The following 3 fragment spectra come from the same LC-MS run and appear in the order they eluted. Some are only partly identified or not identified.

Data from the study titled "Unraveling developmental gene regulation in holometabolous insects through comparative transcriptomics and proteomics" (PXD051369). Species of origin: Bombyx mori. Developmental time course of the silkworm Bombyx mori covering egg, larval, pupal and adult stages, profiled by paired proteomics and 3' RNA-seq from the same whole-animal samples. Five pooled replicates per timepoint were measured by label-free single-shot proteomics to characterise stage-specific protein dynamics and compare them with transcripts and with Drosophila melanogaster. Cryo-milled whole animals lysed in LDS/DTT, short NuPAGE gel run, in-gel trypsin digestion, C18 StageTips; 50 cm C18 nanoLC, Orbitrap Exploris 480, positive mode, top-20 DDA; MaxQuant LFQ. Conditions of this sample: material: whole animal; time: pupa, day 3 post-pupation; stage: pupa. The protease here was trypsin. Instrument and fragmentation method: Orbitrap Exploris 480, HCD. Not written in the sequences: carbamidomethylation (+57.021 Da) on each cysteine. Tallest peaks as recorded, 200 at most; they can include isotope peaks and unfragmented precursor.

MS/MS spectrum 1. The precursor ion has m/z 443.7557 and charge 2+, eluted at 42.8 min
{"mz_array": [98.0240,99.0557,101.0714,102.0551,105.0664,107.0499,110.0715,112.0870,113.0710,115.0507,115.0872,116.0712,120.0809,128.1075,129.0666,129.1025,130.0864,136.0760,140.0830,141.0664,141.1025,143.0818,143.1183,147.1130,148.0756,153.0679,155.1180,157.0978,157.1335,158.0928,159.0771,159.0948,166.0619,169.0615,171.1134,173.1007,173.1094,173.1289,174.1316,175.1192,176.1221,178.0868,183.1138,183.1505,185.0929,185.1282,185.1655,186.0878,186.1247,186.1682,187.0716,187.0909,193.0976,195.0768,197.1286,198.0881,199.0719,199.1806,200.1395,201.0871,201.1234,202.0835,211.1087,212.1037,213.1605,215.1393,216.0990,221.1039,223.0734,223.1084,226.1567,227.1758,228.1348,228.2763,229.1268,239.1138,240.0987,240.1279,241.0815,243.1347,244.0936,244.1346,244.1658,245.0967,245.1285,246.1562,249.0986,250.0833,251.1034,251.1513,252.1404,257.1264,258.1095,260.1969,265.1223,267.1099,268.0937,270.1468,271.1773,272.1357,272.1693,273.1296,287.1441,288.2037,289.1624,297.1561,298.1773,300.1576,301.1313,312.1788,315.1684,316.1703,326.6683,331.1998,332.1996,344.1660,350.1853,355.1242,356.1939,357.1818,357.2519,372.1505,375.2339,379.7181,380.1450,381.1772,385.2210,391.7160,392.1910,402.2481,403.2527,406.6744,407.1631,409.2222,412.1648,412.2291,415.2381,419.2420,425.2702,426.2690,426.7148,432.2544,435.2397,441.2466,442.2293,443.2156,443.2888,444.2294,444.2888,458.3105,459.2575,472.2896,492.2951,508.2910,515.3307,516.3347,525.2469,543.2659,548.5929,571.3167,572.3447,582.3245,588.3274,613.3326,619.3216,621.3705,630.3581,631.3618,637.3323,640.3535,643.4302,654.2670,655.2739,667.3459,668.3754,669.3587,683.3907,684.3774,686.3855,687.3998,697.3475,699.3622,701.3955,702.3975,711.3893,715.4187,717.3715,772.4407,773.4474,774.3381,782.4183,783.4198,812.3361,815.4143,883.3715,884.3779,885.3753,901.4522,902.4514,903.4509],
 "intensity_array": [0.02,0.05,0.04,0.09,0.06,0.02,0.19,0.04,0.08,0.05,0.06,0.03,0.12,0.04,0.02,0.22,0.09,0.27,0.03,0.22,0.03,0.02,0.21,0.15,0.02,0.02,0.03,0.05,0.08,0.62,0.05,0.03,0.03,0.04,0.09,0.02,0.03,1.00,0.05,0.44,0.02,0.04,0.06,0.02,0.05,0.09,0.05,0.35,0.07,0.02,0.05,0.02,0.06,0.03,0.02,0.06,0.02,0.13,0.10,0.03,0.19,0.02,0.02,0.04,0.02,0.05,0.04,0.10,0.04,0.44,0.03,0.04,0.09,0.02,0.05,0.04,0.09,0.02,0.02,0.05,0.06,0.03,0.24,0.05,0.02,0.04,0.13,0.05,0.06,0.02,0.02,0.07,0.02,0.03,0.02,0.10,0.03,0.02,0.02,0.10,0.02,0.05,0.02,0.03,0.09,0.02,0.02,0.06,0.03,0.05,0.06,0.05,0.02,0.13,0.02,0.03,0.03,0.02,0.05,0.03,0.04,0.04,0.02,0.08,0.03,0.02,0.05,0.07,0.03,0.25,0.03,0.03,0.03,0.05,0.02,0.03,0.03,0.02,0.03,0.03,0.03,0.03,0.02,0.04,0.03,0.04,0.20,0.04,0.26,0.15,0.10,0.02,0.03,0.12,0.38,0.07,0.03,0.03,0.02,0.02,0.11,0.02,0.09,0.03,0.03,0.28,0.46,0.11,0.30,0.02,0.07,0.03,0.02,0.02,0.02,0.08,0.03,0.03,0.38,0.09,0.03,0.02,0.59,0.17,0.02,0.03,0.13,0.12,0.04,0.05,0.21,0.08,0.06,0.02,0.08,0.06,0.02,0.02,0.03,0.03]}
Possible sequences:
#1 SLNIQSPK (probable, 95%)
Elemental formula: C38H67N11O13; Neutral mass: 885.497 Da; Stretches of unproven order: S1-L2
Ions assigned: 101.0714 immonium Q, 129.1025 y1-H2O, 130.0864 y1-NH3, 147.1130 y1, 173.1289 a2, 174.1316 a2 isotope, 183.1138 b2-H2O, 201.1234 b2, 226.1567 y2-H2O, 244.1658 y2, 297.1561 b3-H2O, 315.1684 b3, 331.1998 y3, 332.1996 y3 isotope, 356.1939 internal-NIQ, 435.2397 p-NH3++, 441.2466 y4-H2O, 459.2575 y4, 572.3447 y5, 668.3754 y6-H2O, 669.3587 y6-NH3, 686.3855 y6
Further peaks fit a co-eluting peptide: NAADIINR (2+, m/z 443.74): 175.1192 y1, 186.0878 b2, 257.1264 b3, 289.1624 y2, 372.1505 b4, 402.2481 y3, 515.3307 y4, 630.3581 y5, 701.3955 y6

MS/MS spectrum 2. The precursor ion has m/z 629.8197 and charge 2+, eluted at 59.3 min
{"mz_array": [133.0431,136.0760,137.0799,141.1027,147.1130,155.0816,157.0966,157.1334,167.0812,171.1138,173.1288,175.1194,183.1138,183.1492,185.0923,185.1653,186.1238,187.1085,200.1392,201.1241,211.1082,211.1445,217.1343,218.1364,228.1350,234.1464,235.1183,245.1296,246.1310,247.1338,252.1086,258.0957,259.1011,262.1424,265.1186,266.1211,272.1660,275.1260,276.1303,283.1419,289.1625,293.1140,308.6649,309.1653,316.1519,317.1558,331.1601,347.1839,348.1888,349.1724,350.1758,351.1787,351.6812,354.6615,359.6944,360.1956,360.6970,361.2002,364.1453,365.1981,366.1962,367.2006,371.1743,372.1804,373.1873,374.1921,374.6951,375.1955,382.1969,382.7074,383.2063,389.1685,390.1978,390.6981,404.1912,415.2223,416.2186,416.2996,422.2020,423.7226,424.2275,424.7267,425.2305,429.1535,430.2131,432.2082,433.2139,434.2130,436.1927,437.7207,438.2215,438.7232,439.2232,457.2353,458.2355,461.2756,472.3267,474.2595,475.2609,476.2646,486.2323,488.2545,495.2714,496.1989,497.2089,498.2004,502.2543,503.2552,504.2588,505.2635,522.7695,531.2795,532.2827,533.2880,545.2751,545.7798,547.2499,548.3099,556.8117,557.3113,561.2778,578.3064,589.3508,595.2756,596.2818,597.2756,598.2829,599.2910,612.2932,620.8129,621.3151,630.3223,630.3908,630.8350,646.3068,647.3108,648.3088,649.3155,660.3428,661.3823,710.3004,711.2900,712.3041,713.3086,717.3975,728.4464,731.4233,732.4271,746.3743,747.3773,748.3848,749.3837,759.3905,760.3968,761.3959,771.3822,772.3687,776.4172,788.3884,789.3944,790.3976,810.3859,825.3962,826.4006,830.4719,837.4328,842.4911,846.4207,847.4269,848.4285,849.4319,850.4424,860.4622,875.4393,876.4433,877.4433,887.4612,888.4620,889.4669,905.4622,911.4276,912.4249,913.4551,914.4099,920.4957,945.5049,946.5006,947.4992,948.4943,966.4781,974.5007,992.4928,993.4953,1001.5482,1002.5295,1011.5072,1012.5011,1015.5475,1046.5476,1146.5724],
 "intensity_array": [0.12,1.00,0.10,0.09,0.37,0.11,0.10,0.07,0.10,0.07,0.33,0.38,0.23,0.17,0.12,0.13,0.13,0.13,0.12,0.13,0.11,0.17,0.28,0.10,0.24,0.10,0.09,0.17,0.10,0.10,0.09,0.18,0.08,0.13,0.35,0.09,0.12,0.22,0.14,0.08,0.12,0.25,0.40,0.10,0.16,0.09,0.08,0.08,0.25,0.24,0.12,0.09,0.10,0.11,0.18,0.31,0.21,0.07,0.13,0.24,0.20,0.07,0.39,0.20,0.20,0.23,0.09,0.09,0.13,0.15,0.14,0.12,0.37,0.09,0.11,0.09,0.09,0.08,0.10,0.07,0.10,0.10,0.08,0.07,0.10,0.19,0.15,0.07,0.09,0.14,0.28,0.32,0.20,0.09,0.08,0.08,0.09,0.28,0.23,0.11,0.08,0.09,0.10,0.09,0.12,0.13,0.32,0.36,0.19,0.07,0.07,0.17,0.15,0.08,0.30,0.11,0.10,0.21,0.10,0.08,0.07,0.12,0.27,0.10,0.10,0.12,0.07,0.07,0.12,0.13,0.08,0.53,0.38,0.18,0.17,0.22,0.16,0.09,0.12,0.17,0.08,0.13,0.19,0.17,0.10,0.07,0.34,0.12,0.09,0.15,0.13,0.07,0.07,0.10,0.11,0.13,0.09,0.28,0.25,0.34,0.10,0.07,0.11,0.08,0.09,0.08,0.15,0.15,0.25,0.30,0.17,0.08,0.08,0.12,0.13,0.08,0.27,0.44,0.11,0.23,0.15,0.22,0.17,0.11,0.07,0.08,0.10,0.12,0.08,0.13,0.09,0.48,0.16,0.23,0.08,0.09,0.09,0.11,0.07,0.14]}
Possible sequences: no confident match
Neutral mass: 1257.625 Da
Several fragments fit a peptide of similar m/z: LNHHPFQVSIDVM(+15.99)SDK (3+, m/z 628.31): 147.1130 y1, 228.1350 b2, 349.1724 y3, 502.2543 b4, 595.2756 y5, 710.3004 y6, 746.3743 b6

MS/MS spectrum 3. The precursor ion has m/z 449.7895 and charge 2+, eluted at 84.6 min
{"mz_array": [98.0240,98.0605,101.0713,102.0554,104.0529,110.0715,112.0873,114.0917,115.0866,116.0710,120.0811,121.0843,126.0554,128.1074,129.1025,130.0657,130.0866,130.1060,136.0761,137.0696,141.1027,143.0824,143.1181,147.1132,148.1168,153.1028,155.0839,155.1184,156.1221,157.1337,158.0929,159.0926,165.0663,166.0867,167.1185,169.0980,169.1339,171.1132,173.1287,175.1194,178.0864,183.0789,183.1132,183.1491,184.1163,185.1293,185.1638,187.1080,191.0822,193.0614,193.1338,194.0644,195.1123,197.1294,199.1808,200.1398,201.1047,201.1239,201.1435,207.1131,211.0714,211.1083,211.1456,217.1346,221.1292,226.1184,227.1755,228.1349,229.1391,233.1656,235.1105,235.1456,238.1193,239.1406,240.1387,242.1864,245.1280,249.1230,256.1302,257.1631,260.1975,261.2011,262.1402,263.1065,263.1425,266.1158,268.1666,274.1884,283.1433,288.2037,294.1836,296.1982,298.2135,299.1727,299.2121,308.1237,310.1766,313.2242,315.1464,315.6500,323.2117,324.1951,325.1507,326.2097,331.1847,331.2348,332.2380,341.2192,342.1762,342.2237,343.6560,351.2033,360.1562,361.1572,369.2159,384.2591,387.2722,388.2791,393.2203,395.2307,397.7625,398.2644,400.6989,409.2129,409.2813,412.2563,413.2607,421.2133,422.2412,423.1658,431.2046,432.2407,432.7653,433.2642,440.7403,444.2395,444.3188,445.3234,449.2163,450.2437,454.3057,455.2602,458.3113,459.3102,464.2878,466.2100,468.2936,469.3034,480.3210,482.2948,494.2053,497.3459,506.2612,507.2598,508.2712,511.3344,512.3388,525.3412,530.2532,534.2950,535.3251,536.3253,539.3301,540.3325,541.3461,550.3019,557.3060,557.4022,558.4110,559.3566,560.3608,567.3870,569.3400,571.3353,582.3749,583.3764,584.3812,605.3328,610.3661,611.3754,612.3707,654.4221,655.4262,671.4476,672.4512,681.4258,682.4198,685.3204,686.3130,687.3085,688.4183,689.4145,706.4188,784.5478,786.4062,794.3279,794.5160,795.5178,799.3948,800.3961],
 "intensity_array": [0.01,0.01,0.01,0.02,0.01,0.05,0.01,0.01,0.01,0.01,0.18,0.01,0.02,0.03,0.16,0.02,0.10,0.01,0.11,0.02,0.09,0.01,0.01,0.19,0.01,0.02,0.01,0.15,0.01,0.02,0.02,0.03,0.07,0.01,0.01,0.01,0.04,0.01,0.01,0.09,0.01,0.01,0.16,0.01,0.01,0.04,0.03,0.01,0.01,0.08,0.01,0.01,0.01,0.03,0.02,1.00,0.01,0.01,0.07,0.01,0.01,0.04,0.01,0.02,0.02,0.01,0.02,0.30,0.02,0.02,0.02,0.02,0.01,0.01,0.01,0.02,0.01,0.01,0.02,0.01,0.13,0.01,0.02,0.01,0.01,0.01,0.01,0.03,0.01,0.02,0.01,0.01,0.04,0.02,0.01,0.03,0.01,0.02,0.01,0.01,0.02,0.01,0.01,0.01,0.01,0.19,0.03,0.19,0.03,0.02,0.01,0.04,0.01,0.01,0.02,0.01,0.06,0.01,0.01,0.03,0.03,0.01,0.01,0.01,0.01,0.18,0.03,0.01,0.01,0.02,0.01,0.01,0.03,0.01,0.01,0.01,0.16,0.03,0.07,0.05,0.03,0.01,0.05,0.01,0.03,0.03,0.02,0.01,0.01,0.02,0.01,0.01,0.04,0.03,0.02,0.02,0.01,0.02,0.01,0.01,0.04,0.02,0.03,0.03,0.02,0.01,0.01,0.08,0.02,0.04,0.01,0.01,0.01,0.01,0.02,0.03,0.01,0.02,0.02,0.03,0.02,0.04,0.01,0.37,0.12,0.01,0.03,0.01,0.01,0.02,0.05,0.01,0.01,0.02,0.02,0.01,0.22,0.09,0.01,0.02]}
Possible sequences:
#1 NINILALK (probable, 95%)
Elemental formula: C41H75N11O11; Organism: Bombyx mori; Neutral mass: 897.564 Da; Stretches of unproven order: N1-I2
Ions assigned: 129.1025 y1-H2O, 130.0866 y1-NH3, 130.1060 y1-H2O isotope, 147.1132 y1, 148.1168 y1 isotope, 157.1337 internal-LA-CO, 185.1293 internal-LA, 199.1808 internal-IL-CO, 200.1398 a2, 201.1435 a2 isotope, 211.1083 b2-NH3, 227.1755 internal-IL, 228.1349 b2, 229.1391 b2 isotope, 242.1864 y2-H2O, 260.1975 y2, 261.2011 y2 isotope, 298.2135 internal-ILA, 313.2242 y3-H2O, 325.1507 b3-NH3, 331.2348 y3, 332.2380 y3 isotope, 341.2192 internal-INI, 342.1762 b3, 342.2237 internal-INI isotope, 384.2591 y7-NH3++, 412.2563 internal-NILA, 413.2607 internal-NILA isotope, 444.3188 y4, 445.3234 y4 isotope, 454.3057 internal-INIL, 455.2602 b4, 557.4022 y5, 654.4221 y6-NH3, 655.4262 y6-NH3 isotope, 671.4476 y6, 672.4512 y6 isotope